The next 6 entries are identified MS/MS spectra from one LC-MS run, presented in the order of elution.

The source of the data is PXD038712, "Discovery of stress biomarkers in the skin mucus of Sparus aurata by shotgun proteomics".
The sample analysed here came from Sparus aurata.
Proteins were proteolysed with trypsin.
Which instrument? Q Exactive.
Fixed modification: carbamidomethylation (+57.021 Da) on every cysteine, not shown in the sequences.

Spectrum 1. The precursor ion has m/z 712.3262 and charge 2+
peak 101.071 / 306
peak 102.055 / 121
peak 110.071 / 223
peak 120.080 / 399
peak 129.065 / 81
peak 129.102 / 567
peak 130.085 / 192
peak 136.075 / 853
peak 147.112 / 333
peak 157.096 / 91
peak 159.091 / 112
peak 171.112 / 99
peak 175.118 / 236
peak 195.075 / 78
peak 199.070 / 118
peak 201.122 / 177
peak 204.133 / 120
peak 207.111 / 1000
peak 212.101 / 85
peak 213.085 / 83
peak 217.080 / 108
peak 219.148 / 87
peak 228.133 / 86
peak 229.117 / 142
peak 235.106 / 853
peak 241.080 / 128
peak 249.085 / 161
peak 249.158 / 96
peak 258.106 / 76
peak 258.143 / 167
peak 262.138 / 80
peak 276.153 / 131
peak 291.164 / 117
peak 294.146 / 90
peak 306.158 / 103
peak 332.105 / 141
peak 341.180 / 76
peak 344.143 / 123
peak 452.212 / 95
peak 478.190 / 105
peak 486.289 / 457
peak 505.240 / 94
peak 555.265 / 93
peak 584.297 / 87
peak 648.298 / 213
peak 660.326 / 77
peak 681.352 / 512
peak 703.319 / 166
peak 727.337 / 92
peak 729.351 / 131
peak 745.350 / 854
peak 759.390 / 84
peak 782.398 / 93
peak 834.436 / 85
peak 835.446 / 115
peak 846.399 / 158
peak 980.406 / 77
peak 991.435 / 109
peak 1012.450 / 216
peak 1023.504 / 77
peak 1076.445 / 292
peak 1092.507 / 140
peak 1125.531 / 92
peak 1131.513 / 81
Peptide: AYIDDTPPEQM[Oxidation]K
Confidence: 99%
Precursor error: +2.9 ppm
Peak labels:
peak 101.071 / 306 immonium Q
peak 102.055 / 121 immonium E
peak 110.071 / 223 n/a
peak 120.080 / 399 n/a
peak 129.065 / 81 n/a
peak 129.102 / 567 y1-H2O
peak 130.085 / 192 y1-NH3
peak 136.075 / 853 immonium Y
peak 147.112 / 333 y1
peak 157.096 / 91 n/a
peak 159.091 / 112 n/a
peak 171.112 / 99 n/a
peak 175.118 / 236 n/a
peak 195.075 / 78 n/a
peak 199.070 / 118 int. DT-H2O
peak 201.122 / 177 int. ID-CO
peak 204.133 / 120 n/a
peak 207.111 / 1000 a2
peak 212.101 / 85 n/a
peak 213.085 / 83 n/a
peak 217.080 / 108 int. DT
peak 219.148 / 87 n/a
peak 228.133 / 86 n/a
peak 229.117 / 142 int. ID
peak 235.106 / 853 b2
peak 241.080 / 128 n/a
peak 249.085 / 161 n/a
peak 249.158 / 96 n/a
peak 258.106 / 76 int. EQ
peak 258.143 / 167 n/a
peak 262.138 / 80 n/a
peak 276.153 / 131 n/a
peak 291.164 / 117 n/a
peak 294.146 / 90 y2
peak 306.158 / 103 n/a
peak 332.105 / 141 int. DDT
peak 341.180 / 76 n/a
peak 344.143 / 123 int. IDD
peak 452.212 / 95 int. PPEQ
peak 478.190 / 105 n/a
peak 486.289 / 457 n/a
peak 505.240 / 94 n/a
peak 555.265 / 93 n/a
peak 584.297 / 87 y5-CH4SO
peak 648.298 / 213 y5
peak 660.326 / 77 n/a
peak 681.352 / 512 y6-CH4SO
peak 703.319 / 166 parent-H2O^2+
peak 727.337 / 92 y6-H2O
peak 729.351 / 131 n/a
peak 745.350 / 854 y6
peak 759.390 / 84 n/a
peak 782.398 / 93 y7-CH4SO
peak 834.436 / 85 n/a
peak 835.446 / 115 n/a
peak 846.399 / 158 y7
peak 980.406 / 77 n/a
peak 991.435 / 109 n/a
peak 1012.450 / 216 y9-CH4SO
peak 1023.504 / 77 n/a
peak 1076.445 / 292 y9
peak 1092.507 / 140 n/a
peak 1125.531 / 92 y10-CH4SO
peak 1131.513 / 81 n/a

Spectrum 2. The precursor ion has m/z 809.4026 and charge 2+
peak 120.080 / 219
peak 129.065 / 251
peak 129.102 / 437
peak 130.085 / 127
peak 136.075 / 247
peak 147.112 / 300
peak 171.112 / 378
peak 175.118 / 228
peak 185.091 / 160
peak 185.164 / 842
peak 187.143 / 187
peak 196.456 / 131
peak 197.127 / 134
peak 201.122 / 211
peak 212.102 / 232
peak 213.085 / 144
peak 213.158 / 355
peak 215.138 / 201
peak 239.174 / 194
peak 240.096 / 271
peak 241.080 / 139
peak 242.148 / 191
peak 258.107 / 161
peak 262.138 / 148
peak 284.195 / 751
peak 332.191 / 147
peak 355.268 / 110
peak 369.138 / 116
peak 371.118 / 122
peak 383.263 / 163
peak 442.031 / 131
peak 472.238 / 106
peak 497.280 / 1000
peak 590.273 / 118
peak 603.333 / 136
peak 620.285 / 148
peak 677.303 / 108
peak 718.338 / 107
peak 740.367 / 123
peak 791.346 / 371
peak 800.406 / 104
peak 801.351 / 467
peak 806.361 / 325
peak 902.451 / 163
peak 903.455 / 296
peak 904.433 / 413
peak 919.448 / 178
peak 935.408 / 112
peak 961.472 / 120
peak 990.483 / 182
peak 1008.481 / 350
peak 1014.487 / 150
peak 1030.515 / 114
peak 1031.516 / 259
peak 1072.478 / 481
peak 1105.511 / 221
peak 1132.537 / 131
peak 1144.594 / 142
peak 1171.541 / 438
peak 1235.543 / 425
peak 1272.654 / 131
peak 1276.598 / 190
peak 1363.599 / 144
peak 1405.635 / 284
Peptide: LVEGSDLLNEQDSAK
Confidence: 98%
Precursor error: +0.8 ppm
Peak labels:
peak 120.080 / 219 n/a
peak 129.065 / 251 n/a
peak 129.102 / 437 y1-H2O
peak 130.085 / 127 y1-NH3
peak 136.075 / 247 n/a
peak 147.112 / 300 y1
peak 171.112 / 378 n/a
peak 175.118 / 228 n/a
peak 185.091 / 160 n/a
peak 185.164 / 842 a2
peak 187.143 / 187 n/a
peak 196.456 / 131 n/a
peak 197.127 / 134 n/a
peak 201.122 / 211 y2-NH3
peak 212.102 / 232 n/a
peak 213.085 / 144 n/a
peak 213.158 / 355 b2
peak 215.138 / 201 n/a
peak 239.174 / 194 n/a
peak 240.096 / 271 n/a
peak 241.080 / 139 n/a
peak 242.148 / 191 n/a
peak 258.107 / 161 n/a
peak 262.138 / 148 n/a
peak 284.195 / 751 n/a
peak 332.191 / 147 n/a
peak 355.268 / 110 n/a
peak 369.138 / 116 n/a
peak 371.118 / 122 n/a
peak 383.263 / 163 n/a
peak 442.031 / 131 n/a
peak 472.238 / 106 n/a
peak 497.280 / 1000 n/a
peak 590.273 / 118 n/a
peak 603.333 / 136 n/a
peak 620.285 / 148 n/a
peak 677.303 / 108 y6
peak 718.338 / 107 n/a
peak 740.367 / 123 n/a
peak 791.346 / 371 y7
peak 800.406 / 104 n/a
peak 801.351 / 467 n/a
peak 806.361 / 325 n/a
peak 902.451 / 163 n/a
peak 903.455 / 296 n/a
peak 904.433 / 413 y8
peak 919.448 / 178 n/a
peak 935.408 / 112 n/a
peak 961.472 / 120 n/a
peak 990.483 / 182 n/a
peak 1008.481 / 350 n/a
peak 1014.487 / 150 n/a
peak 1030.515 / 114 n/a
peak 1031.516 / 259 n/a
peak 1072.478 / 481 n/a
peak 1105.511 / 221 n/a
peak 1132.537 / 131 y10
peak 1144.594 / 142 n/a
peak 1171.541 / 438 n/a
peak 1235.543 / 425 n/a
peak 1272.654 / 131 n/a
peak 1276.598 / 190 y12
peak 1363.599 / 144 n/a
peak 1405.635 / 284 y13

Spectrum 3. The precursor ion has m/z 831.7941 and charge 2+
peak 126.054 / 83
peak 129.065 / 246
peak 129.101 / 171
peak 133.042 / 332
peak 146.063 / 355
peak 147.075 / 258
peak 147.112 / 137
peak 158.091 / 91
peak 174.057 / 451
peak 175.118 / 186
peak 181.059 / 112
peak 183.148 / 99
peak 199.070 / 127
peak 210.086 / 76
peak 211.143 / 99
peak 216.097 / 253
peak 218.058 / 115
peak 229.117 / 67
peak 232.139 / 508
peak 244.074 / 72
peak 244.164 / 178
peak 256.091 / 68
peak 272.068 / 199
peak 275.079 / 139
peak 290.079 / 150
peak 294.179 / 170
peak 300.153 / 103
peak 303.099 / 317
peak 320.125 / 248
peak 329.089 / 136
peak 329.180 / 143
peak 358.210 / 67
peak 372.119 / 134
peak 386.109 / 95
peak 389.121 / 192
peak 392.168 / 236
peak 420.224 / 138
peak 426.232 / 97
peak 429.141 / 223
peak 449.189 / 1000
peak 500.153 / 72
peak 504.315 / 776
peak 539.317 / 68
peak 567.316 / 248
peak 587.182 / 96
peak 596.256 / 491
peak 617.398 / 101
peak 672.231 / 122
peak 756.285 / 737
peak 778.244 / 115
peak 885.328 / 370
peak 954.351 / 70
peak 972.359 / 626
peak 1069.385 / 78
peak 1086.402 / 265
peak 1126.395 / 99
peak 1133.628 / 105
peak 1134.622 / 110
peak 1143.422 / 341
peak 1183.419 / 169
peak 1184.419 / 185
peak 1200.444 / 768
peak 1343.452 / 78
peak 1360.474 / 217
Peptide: [Acetyl]-MECGGNSECFGCGR
Confidence: 99%
Precursor error: +2.7 ppm
Peak labels:
peak 126.054 / 83 n/a
peak 129.065 / 246 n/a
peak 129.101 / 171 n/a
peak 133.042 / 332 immonium C(cam)
peak 146.063 / 355 a1
peak 147.075 / 258 n/a
peak 147.112 / 137 n/a
peak 158.091 / 91 y1-NH3
peak 174.057 / 451 b1
peak 175.118 / 186 y1
peak 181.059 / 112 n/a
peak 183.148 / 99 n/a
peak 199.070 / 127 n/a
peak 210.086 / 76 n/a
peak 211.143 / 99 n/a
peak 216.097 / 253 n/a
peak 218.058 / 115 int. CG
peak 229.117 / 67 n/a
peak 232.139 / 508 y2
peak 244.074 / 72 n/a
peak 244.164 / 178 n/a
peak 256.091 / 68 n/a
peak 272.068 / 199 int. EC-H2O
peak 275.079 / 139 int. CGG
peak 290.079 / 150 int. EC
peak 294.179 / 170 n/a
peak 300.153 / 103 n/a
peak 303.099 / 317 b2
peak 320.125 / 248 n/a
peak 329.089 / 136 n/a
peak 329.180 / 143 n/a
peak 358.210 / 67 n/a
peak 372.119 / 134 n/a
peak 386.109 / 95 n/a
peak 389.121 / 192 int. CGGN
peak 392.168 / 236 y3
peak 420.224 / 138 n/a
peak 426.232 / 97 n/a
peak 429.141 / 223 n/a
peak 449.189 / 1000 y4
peak 500.153 / 72 n/a
peak 504.315 / 776 n/a
peak 539.317 / 68 n/a
peak 567.316 / 248 n/a
peak 587.182 / 96 n/a
peak 596.256 / 491 y5
peak 617.398 / 101 n/a
peak 672.231 / 122 y12-NH3^2+
peak 756.285 / 737 y6
peak 778.244 / 115 b7
peak 885.328 / 370 y7
peak 954.351 / 70 y8-H2O
peak 972.359 / 626 y8
peak 1069.385 / 78 y9-NH3
peak 1086.402 / 265 y9
peak 1126.395 / 99 y10-NH3
peak 1133.628 / 105 n/a
peak 1134.622 / 110 n/a
peak 1143.422 / 341 y10
peak 1183.419 / 169 y11-NH3
peak 1184.419 / 185 y11-NH3 M+1
peak 1200.444 / 768 y11
peak 1343.452 / 78 y12-NH3
peak 1360.474 / 217 y12

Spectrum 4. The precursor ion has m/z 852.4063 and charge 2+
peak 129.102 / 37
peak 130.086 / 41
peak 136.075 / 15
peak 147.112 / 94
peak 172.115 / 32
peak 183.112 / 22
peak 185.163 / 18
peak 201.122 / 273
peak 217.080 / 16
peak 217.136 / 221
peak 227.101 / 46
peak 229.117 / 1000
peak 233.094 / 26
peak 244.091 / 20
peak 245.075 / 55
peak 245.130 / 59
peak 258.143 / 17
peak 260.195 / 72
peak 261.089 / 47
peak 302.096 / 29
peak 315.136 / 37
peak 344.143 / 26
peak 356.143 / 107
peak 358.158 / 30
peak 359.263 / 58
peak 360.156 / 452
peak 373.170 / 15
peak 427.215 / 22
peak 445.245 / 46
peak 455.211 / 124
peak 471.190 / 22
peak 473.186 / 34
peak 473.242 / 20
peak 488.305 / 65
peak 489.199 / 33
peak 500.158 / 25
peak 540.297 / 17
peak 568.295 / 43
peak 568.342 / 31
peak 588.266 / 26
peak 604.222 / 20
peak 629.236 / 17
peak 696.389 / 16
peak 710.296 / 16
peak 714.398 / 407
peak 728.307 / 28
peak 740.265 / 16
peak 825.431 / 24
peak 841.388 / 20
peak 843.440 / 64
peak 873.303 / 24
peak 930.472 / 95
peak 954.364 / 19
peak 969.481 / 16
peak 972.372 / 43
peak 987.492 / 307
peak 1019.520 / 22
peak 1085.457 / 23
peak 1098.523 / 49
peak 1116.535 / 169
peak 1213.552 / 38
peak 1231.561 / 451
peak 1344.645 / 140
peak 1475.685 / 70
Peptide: VEMIDEGSEPEEVIK
Confidence: 99%
Precursor error: +0.5 ppm
Peak labels:
peak 129.102 / 37 y1-H2O
peak 130.086 / 41 y1-NH3
peak 136.075 / 15 n/a
peak 147.112 / 94 y1
peak 172.115 / 32 n/a
peak 183.112 / 22 n/a
peak 185.163 / 18 n/a
peak 201.122 / 273 a2
peak 217.080 / 16 int. SE
peak 217.136 / 221 int. MI-CO
peak 227.101 / 46 int. EP
peak 229.117 / 1000 b2
peak 233.094 / 26 int. EM-CO
peak 244.091 / 20 n/a
peak 245.075 / 55 int. DE
peak 245.130 / 59 int. MI
peak 258.143 / 17 n/a
peak 260.195 / 72 y2
peak 261.089 / 47 int. EM
peak 302.096 / 29 int. DEG
peak 315.136 / 37 n/a
peak 344.143 / 26 n/a
peak 356.143 / 107 int. EPE
peak 358.158 / 30 int. IDE
peak 359.263 / 58 y3
peak 360.156 / 452 b3
peak 373.170 / 15 n/a
peak 427.215 / 22 n/a
peak 445.245 / 46 a4
peak 455.211 / 124 int. PEEV
peak 471.190 / 22 n/a
peak 473.186 / 34 n/a
peak 473.242 / 20 b4
peak 488.305 / 65 y4
peak 489.199 / 33 int. EMID
peak 500.158 / 25 n/a
peak 540.297 / 17 n/a
peak 568.295 / 43 int. PEEVI
peak 568.342 / 31 n/a
peak 588.266 / 26 b5
peak 604.222 / 20 n/a
peak 629.236 / 17 n/a
peak 696.389 / 16 y6-H2O
peak 710.296 / 16 n/a
peak 714.398 / 407 y6
peak 728.307 / 28 n/a
peak 740.265 / 16 n/a
peak 825.431 / 24 y7-H2O
peak 841.388 / 20 n/a
peak 843.440 / 64 y7
peak 873.303 / 24 n/a
peak 930.472 / 95 y8
peak 954.364 / 19 n/a
peak 969.481 / 16 y9-H2O
peak 972.372 / 43 n/a
peak 987.492 / 307 y9
peak 1019.520 / 22 n/a
peak 1085.457 / 23 n/a
peak 1098.523 / 49 y10-H2O
peak 1116.535 / 169 y10
peak 1213.552 / 38 y11-H2O
peak 1231.561 / 451 y11
peak 1344.645 / 140 y12
peak 1475.685 / 70 y13

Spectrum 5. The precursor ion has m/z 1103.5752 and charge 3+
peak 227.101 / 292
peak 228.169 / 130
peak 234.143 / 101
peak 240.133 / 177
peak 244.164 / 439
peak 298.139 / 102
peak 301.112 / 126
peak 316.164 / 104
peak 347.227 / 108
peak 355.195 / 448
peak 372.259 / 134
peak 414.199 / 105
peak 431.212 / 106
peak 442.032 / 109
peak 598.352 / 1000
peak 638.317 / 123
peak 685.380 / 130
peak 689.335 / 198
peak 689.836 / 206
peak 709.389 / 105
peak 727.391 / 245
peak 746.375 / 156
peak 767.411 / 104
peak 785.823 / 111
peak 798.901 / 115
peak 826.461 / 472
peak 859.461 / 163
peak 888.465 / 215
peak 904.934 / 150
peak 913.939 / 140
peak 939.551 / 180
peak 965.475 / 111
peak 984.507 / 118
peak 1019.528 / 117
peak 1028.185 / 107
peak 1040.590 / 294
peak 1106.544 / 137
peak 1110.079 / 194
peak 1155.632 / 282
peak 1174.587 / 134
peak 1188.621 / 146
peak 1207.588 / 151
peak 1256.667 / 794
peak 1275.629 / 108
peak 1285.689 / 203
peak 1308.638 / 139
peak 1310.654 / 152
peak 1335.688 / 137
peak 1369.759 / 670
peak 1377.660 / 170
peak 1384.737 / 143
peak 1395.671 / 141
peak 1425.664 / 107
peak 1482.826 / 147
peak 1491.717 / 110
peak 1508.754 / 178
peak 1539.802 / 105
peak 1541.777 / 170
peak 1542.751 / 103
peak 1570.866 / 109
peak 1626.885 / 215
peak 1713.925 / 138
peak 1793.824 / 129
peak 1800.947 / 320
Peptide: KVPAFGGFGSAGMTSISSGSIITDTIVEPEKPK
Confidence: 99%
Precursor error: +0.8 ppm
Peak labels:
peak 227.101 / 292 int. EP
peak 228.169 / 130 b2
peak 234.143 / 101 n/a
peak 240.133 / 177 n/a
peak 244.164 / 439 y2
peak 298.139 / 102 n/a
peak 301.112 / 126 n/a
peak 316.164 / 104 int. PAF
peak 347.227 / 108 n/a
peak 355.195 / 448 y6-H2O^2+
peak 372.259 / 134 y3
peak 414.199 / 105 n/a
peak 431.212 / 106 int. ITDT
peak 442.032 / 109 n/a
peak 598.352 / 1000 y5
peak 638.317 / 123 n/a
peak 685.380 / 130 y12^2+
peak 689.335 / 198 b15-H2O^2+
peak 689.836 / 206 b15-NH3^2+
peak 709.389 / 105 y6-H2O
peak 727.391 / 245 y6
peak 746.375 / 156 b16-NH3^2+
peak 767.411 / 104 n/a
peak 785.823 / 111 n/a
peak 798.901 / 115 n/a
peak 826.461 / 472 y7
peak 859.461 / 163 n/a
peak 888.465 / 215 n/a
peak 904.934 / 150 b20-H2O^2+
peak 913.939 / 140 b20^2+
peak 939.551 / 180 y8
peak 965.475 / 111 n/a
peak 984.507 / 118 n/a
peak 1019.528 / 117 b11
peak 1028.185 / 107 n/a
peak 1040.590 / 294 y9
peak 1106.544 / 137 n/a
peak 1110.079 / 194 n/a
peak 1155.632 / 282 y10
peak 1174.587 / 134 n/a
peak 1188.621 / 146 n/a
peak 1207.588 / 151 b13
peak 1256.667 / 794 y11
peak 1275.629 / 108 n/a
peak 1285.689 / 203 n/a
peak 1308.638 / 139 b14
peak 1310.654 / 152 n/a
peak 1335.688 / 137 n/a
peak 1369.759 / 670 y12
peak 1377.660 / 170 b15-H2O
peak 1384.737 / 143 n/a
peak 1395.671 / 141 b15
peak 1425.664 / 107 n/a
peak 1482.826 / 147 y13
peak 1491.717 / 110 b16-NH3
peak 1508.754 / 178 b16
peak 1539.802 / 105 n/a
peak 1541.777 / 170 n/a
peak 1542.751 / 103 n/a
peak 1570.866 / 109 n/a
peak 1626.885 / 215 y15
peak 1713.925 / 138 y16
peak 1793.824 / 129 n/a
peak 1800.947 / 320 y17

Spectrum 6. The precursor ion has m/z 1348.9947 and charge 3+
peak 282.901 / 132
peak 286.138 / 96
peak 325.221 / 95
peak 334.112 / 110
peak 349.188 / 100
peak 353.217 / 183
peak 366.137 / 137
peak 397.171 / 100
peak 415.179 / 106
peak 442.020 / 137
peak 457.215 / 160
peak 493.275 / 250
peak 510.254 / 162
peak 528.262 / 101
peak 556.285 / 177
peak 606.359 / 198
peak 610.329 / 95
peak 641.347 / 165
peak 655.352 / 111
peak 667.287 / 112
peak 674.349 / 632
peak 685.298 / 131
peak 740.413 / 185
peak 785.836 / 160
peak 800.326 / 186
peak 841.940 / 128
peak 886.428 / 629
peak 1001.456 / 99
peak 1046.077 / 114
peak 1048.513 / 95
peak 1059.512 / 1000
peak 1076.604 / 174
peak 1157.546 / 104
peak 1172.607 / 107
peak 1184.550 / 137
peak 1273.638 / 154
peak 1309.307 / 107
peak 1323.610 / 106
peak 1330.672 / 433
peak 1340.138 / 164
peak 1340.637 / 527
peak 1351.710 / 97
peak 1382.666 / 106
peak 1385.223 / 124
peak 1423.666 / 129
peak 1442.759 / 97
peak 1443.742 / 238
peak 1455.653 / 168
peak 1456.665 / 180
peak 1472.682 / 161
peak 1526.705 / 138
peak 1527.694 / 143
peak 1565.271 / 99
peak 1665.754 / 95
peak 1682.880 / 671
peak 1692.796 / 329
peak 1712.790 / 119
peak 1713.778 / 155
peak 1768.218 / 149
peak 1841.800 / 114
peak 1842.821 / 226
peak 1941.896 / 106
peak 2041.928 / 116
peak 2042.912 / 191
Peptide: ELDGLLVEQCTVDTDTTTGQSVPAAIGTIPEETVEDIK
Confidence: 90%
Precursor error: +0.1 ppm
Peak labels:
peak 282.901 / 132 n/a
peak 286.138 / 96 int. LDG
peak 325.221 / 95 n/a
peak 334.112 / 110 n/a
peak 349.188 / 100 n/a
peak 353.217 / 183 int. PAAI
peak 366.137 / 137 n/a
peak 397.171 / 100 b4-H2O
peak 415.179 / 106 b4
peak 442.020 / 137 n/a
peak 457.215 / 160 n/a
peak 493.275 / 250 n/a
peak 510.254 / 162 b5-H2O
peak 528.262 / 101 b5
peak 556.285 / 177 n/a
peak 606.359 / 198 n/a
peak 610.329 / 95 n/a
peak 641.347 / 165 b6
peak 655.352 / 111 n/a
peak 667.287 / 112 n/a
peak 674.349 / 632 n/a
peak 685.298 / 131 int. PEETVE
peak 740.413 / 185 b7
peak 785.836 / 160 n/a
peak 800.326 / 186 n/a
peak 841.940 / 128 y16^2+
peak 886.428 / 629 n/a
peak 1001.456 / 99 n/a
peak 1046.077 / 114 n/a
peak 1048.513 / 95 n/a
peak 1059.512 / 1000 y9
peak 1076.604 / 174 n/a
peak 1157.546 / 104 b10
peak 1172.607 / 107 y10
peak 1184.550 / 137 n/a
peak 1273.638 / 154 y11
peak 1309.307 / 107 n/a
peak 1323.610 / 106 n/a
peak 1330.672 / 433 y12
peak 1340.138 / 164 n/a
peak 1340.637 / 527 b12-NH3
peak 1351.710 / 97 n/a
peak 1382.666 / 106 n/a
peak 1385.223 / 124 n/a
peak 1423.666 / 129 n/a
peak 1442.759 / 97 n/a
peak 1443.742 / 238 y13
peak 1455.653 / 168 b13-NH3
peak 1456.665 / 180 b13-NH3 M+1
peak 1472.682 / 161 b13
peak 1526.705 / 138 n/a
peak 1527.694 / 143 n/a
peak 1565.271 / 99 n/a
peak 1665.754 / 95 n/a
peak 1682.880 / 671 y16
peak 1692.796 / 329 n/a
peak 1712.790 / 119 n/a
peak 1713.778 / 155 n/a
peak 1768.218 / 149 n/a
peak 1841.800 / 114 n/a
peak 1842.821 / 226 n/a
peak 1941.896 / 106 n/a
peak 2041.928 / 116 n/a
peak 2042.912 / 191 n/a
Likely co-fragmented peptide: VWGNVVTVEWADPIEDPDPEVMAK/2 at m/z 1348.65, with y3 at 349.188 | b4 at 457.215 | b5 at 556.285 | b6 at 655.352 | y6 at 674.349 | y8 at 886.428 | y9 at 1001.456 | y18 at 2041.928